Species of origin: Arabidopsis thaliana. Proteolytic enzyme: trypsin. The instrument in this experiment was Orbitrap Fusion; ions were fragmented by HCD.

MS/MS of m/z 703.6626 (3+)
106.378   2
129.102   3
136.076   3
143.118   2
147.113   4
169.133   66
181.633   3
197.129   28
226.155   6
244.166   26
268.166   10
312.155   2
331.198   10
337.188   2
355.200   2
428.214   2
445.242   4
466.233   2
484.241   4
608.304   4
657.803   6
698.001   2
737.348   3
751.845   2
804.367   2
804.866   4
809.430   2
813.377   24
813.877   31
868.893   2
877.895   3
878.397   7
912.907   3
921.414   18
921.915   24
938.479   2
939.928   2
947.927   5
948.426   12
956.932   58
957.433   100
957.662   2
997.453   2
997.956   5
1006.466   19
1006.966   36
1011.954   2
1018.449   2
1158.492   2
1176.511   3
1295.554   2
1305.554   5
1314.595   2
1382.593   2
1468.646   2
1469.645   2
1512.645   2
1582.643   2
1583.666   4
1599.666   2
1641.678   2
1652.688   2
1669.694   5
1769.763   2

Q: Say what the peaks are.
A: 147.113 y1 +K, 244.166 y2 +P, 331.198 y3 +S, 445.242 y4 +N, 608.304 y5 +Y, 737.348 y6 +E, 1158.492 y9 +EYE, 1314.595 y10 +R, 657.803 y10^2+, 813.377 y13^2+ +PVD, 877.895 y14^2+ +E, 921.414 y15^2+ +S, 956.932 y16^2+ +A, 1006.466 y17^2+ +V, 197.129 b2 +PV, 268.166 b3 +A, 355.200 b4 +S, 484.241 b5 +E, 129.102 y1-H2O, 226.155 y2-H2O, 428.214 y4-NH3, 804.367 y13-H2O^2+, 804.866 y13-NH3^2+, 868.893 y14-H2O^2+, 912.907 y15-NH3^2+, 947.927 y16-H2O^2+, 948.426 y16-NH3^2+, 997.453 y17-H2O^2+, 997.956 y17-NH3^2+, 337.188 b4-H2O, 466.233 b5-H2O, 169.133 a2, 312.155 int. PVD, 136.076 Imm-Y, 813.877 y13^2+ M+1, 921.915 y15^2+ M+1, 957.433 y16^2+ M+1, 1006.966 y17^2+ M+1

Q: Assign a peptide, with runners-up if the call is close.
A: PVASEPVDREYEEYNSPK - very strong

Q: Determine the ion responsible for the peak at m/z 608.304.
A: The signal at m/z 608.304 is annotated y5: the last 5 residues (YNSPK), charge 1+.